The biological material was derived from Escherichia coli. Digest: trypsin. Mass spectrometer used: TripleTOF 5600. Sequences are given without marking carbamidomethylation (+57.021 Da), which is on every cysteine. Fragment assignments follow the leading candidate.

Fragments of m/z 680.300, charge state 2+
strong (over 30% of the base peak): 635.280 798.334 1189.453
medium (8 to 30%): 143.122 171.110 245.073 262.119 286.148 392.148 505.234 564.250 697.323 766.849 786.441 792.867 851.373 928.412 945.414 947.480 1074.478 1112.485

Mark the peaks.
* 564.250 = y4
* 635.280 = y5
* 798.334 = y6
* 945.414 = y7
* 171.110 = b2

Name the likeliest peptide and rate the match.
GIDEFYAQCEK (prob. 0.99)